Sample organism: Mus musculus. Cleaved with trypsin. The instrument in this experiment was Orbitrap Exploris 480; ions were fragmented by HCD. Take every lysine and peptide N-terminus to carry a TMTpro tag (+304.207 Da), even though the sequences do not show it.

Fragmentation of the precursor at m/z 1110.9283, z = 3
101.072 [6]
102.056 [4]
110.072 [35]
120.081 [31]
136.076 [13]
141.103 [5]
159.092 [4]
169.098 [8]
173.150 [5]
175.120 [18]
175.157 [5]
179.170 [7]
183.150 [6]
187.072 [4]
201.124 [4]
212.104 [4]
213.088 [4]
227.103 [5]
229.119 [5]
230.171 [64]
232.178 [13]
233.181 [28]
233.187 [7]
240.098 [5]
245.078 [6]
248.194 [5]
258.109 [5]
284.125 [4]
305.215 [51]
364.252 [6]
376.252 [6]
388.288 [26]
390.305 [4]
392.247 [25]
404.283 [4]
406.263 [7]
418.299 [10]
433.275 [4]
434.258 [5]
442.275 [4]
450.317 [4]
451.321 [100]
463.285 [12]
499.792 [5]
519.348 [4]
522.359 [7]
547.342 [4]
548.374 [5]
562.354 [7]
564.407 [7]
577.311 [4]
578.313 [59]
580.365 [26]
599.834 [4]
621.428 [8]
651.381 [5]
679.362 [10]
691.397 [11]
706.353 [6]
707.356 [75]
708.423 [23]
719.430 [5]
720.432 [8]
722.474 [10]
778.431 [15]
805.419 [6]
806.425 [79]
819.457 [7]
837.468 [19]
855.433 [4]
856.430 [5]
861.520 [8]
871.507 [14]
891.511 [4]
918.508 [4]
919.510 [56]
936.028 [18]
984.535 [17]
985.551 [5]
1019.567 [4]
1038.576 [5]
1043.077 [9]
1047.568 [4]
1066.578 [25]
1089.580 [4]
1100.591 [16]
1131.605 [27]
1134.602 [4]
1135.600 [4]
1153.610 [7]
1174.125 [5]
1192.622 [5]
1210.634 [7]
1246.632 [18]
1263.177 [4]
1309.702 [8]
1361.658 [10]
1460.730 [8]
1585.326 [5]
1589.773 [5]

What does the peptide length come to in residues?
21 amino acid residues.

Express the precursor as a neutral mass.
The value is 3329.763 Da, the product of (m/z − 1.00728) and 3.

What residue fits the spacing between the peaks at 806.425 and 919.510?
The match is leucine or isoleucine (L/I): gap 113.085, residue mass 113.084.

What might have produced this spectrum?
SADEVLFSGVKEVDDFFEQEK [0.99]

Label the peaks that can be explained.
451.321 [y1] | 580.365 [y2] | 708.423 [y3] | 837.468 [y4] | 984.535 [y5] | 1131.605 [y6] | 1246.632 [y7] | 1361.658 [y8] | 1460.730 [y9] | 1589.773 [y10] | 1089.580 [y13(2+)] | 1263.177 [y16(2+)] | 392.247 [b1] | 463.285 [b2] | 578.313 [b3] | 707.356 [b4] | 806.425 [b5] | 919.510 [b6] | 1066.578 [b7] | 1153.610 [b8] | 1210.634 [b9] | 1309.702 [b10] | 871.507 [b11(2+)] | 936.028 [b12(2+)] | 1043.077 [b14(2+)] | 1100.591 [b15(2+)] | 1174.125 [b16(2+)] | 562.354 [y2-H2O] | 691.397 [y3-NH3] | 819.457 [y4-H2O] | 1135.600 [b8-H2O] | 1192.622 [b9-H2O] | 364.252 [a1] | 679.362 [a4] | 778.431 [a5] | 891.511 [a6] | 1038.576 [a7] | 187.072 [internal AD] | 201.124 [internal EV-CO] | 229.119 [internal EV] | 240.098 [internal EQ-H2O] | 245.078 [internal DE] | 258.109 [internal EQ] | 101.072 [imm Q] | 102.056 [imm E] | 120.081 [imm F] | 305.215 [cleaved tag]

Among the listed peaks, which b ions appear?
b1, b2, b3, b4, b5, b6, b7, b8, b9, b10, b11, b12, b14, b15 and b16.

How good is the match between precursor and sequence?
The m/z calculates to 1110.9236, so the error is +4.3 ppm.

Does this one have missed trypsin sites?
1 altogether: after K11.